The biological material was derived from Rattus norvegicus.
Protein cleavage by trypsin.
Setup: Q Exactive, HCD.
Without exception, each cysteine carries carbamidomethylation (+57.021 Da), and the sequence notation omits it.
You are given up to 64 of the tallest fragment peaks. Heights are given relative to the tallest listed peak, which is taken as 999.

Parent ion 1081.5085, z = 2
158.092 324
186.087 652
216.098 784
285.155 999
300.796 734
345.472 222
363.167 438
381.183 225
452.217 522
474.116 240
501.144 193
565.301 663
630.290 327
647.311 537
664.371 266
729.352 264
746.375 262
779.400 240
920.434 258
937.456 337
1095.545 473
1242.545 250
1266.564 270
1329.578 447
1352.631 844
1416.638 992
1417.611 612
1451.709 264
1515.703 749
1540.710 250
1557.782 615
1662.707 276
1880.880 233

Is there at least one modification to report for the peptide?
Reportable modification: yes; oxidation on M10 and oxidation on M19.

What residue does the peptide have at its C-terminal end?
Lysine, written K.

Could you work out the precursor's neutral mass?
In daltons, 2161.002, from (m/z − 1.00728) × 2.

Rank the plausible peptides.
NAVSQFVSSM[Oxidation]SASADVLAM[Oxidation]SK (99%)

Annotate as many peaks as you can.
158.09 = a2; 186.09 = b2; 216.10 = internal SQ; 285.16 = b3; 363.17 = y3-H2O; 381.18 = y3; 452.22 = y4; 565.30 = y5; 630.29 = b6-NH3; 647.31 = b6; 664.37 = y6; 729.35 = b7-NH3; 746.38 = b7; 779.40 = y7; 920.43 = b9; 937.46 = y9; 1095.55 = y11; 1329.58 = y13; 1352.63 = y14-CH4SO; 1416.64 = y14; 1451.71 = y15-CH4SO; 1515.70 = y15

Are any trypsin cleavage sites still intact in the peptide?
Zero.